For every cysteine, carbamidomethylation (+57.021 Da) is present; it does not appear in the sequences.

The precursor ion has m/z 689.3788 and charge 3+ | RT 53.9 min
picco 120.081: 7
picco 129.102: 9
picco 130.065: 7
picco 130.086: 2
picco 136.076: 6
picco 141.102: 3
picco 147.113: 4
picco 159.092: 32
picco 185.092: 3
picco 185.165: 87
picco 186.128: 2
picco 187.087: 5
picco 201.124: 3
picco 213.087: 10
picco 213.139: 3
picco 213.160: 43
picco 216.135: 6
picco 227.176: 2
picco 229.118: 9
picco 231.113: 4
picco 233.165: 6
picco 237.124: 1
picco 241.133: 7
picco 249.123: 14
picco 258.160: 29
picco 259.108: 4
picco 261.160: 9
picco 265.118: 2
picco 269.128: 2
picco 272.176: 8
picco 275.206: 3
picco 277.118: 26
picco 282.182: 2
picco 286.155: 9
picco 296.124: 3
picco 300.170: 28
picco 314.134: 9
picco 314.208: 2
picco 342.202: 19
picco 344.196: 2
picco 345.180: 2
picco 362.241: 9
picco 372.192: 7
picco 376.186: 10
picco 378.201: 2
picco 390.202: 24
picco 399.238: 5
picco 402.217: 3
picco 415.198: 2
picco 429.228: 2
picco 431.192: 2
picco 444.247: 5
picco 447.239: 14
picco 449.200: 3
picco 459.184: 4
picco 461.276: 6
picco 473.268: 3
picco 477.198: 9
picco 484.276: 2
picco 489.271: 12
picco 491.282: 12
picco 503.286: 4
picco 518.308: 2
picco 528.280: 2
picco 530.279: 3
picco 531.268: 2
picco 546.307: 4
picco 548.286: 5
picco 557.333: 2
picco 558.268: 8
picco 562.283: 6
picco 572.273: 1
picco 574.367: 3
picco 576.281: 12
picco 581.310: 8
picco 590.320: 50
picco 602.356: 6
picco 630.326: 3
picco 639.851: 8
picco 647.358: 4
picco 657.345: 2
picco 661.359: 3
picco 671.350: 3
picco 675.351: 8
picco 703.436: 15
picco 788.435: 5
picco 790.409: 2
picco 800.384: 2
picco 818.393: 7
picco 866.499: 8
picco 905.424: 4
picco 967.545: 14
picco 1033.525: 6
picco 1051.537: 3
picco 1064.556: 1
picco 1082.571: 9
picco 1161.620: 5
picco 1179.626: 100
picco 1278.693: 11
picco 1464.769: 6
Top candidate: LVEFLWVPDTYIVESKK
How sure: secure, 99%
Alternative assignments: nothing close
Mods: none
Elemental formula: C100H152N20O27
Precursor error: +0.5 ppm
Backbone bonds with an ion: 14 of 16
Order taken from the database: L1-V2, I12-V13
What each peak is:
147.113	y1
275.206	y2
362.241	y3
491.282	y4
703.436	y6
866.499	y7
967.545	y8
484.276	y8(2+)
1082.571	y9
1179.626	y10
590.320	y10(2+)
1278.693	y11
639.851	y11(2+)
1464.769	y12
213.160	b2
342.202	b3
489.271	b4
602.356	b5
788.435	b6
129.102	y1-18
130.086	y1-17
473.268	y4-18
1064.556	y9-18
1161.620	y10-18
581.310	y10-18(2+)
185.165	a2
314.208	a3
461.276	a4
185.092	PD-28 internal
201.124	VE-28 internal
213.087	PD internal
216.135	SK internal
229.118	VE internal
233.165	FL-28 internal
237.124	TY-28 internal
249.123	EF-28 internal
258.160	WV-28 internal
259.108	EF-18 internal
261.160	FL internal
265.118	TY internal
272.176	LW-28 internal
277.118	EF internal
286.155	WV internal
296.124	PDT-18 internal
300.170	LW internal
314.134	PDT internal
345.180	ESK internal
372.192	EFL-18 internal
376.186	VEF internal
378.201	TYI internal
390.202	EFL internal
399.238	LWV internal
444.247	VESK internal
447.239	FLW internal
477.198	PDTY internal
546.307	FLWV internal
576.281	EFLW internal
120.081	imm(F)
136.076	imm(Y)
159.092	imm(W)

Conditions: Experimental condition: run type: standard. Peptides were fragmented with HCD. Source: synthetic peptides.